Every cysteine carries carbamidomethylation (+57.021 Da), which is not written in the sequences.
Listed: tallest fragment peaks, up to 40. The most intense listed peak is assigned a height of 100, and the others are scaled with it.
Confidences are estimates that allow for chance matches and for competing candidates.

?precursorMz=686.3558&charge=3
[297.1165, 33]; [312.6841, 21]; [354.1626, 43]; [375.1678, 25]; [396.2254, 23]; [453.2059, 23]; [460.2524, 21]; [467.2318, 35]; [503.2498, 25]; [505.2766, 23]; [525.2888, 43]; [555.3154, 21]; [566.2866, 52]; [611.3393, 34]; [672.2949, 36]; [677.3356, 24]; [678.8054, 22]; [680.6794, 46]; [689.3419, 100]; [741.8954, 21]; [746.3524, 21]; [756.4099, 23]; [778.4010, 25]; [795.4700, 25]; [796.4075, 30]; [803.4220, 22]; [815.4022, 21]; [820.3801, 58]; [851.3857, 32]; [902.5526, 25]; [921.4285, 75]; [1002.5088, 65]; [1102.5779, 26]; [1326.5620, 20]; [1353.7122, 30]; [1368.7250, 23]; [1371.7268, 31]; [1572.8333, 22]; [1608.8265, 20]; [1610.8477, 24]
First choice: VSEHILKESLTMWNNQK (prob. 90%)
Mods: none
Elemental formula: C90H145N25O28S
Calculated monoisotopic mass: 2056.0412 Da
Precursor error: +2.1 ppm
Explained intensity: 33%
Backbone bonds with an ion: 6 of 16
Neutral mass: 2056.046 Da
Matched peaks: y4 (503.2498), y5 (689.3419), y6 (820.3801), y7 (921.4285), b4 (453.2059), b5 (566.2866), b12 (1368.7250), b8-17^2 (460.2524), prec-17^3 (680.6794)

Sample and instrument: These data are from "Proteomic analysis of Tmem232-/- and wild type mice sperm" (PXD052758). Sampled organism(s): Mus musculus. Conditions of this sample: material: sperm from caudal epididymis; time: 8 weeks old; multiplexed genotypes: Tmem232 knockout and wild type. The proteins were cleaved with trypsin. Run on timsTOF Pro. Peaks come from MaxQuant's processed lists, in which most multiply charged fragments are given as 1+.